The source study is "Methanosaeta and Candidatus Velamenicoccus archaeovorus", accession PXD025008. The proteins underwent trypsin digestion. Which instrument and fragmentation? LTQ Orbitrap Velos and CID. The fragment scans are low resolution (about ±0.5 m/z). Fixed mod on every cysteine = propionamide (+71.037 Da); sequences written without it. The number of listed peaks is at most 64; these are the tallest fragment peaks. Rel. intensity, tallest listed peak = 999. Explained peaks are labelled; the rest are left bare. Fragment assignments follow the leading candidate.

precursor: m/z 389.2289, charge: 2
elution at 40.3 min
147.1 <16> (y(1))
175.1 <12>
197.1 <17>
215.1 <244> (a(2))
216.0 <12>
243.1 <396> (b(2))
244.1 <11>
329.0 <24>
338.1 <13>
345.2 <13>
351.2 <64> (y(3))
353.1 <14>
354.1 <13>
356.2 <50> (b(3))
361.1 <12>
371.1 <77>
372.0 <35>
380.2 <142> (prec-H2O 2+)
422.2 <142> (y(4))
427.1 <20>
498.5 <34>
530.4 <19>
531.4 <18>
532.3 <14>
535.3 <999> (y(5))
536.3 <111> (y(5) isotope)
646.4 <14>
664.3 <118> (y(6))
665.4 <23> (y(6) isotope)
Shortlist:
1) LEIAGFK, 0.99
Mods: none
Formula: C37H60N8O10
Theoretical neutral mass: 776.4432 Da
Precursor error: +0.0 ppm
Bonds covered: 5 of 6
Precursor neutral mass: 776.443 Da
Order taken from the database: G5-F6